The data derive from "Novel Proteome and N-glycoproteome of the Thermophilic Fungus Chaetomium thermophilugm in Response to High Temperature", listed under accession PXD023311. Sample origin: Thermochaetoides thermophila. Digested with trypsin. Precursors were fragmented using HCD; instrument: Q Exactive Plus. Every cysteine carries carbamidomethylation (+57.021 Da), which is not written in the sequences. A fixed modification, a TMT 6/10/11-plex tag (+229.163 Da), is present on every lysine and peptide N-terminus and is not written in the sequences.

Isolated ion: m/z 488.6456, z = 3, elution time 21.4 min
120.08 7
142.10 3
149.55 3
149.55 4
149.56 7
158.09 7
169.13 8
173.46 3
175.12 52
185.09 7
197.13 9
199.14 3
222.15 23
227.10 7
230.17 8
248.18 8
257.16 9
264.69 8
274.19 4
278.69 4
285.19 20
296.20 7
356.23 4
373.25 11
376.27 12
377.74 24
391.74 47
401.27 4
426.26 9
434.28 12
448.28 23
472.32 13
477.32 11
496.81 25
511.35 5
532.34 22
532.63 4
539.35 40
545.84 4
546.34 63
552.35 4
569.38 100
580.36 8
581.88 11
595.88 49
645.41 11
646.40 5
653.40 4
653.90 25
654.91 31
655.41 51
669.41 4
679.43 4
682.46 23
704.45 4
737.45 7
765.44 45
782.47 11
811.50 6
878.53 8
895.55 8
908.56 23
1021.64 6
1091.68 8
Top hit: GRLPEIPVVVR, 99%
Mods: only the fixed ones
Molecular formula: C64[13C]4H119N18[15N]O16
Cleavages seen: 9 of 10
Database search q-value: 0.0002
Precursor neutral mass: 1462.915 Da
Order not fixed by the main ion series: G1-R2
Annotated peaks: 158.09 -> y1-17, 169.13 -> int(PV-28), 175.12 -> y1, 197.13 -> int(PV), 199.14 -> int(VV), 222.15 -> b2(2+), 227.10 -> int(PE), 230.17 -> whole tag, 257.16 -> y2-17, 274.19 -> y2, 278.69 -> b3(2+), 285.19 -> y5(2+), 296.20 -> int(PVV), 356.23 -> y3-17, 373.25 -> y3, 391.74 -> b5(2+), 426.26 -> b2-17, 448.28 -> b6(2+), 472.32 -> y4, 496.81 -> b7(2+), 539.35 -> b3-17, 546.34 -> b8(2+), 552.35 -> y5-17, 569.38 -> y5, 580.36 -> y10-18(2+), 595.88 -> b9(2+), 645.41 -> b10(2+), 682.46 -> y6, 765.44 -> b5-17, 782.47 -> b5, 811.50 -> y7, 878.53 -> b6-17, 895.55 -> b6, 908.56 -> y8, 1021.64 -> y9, 1091.68 -> b8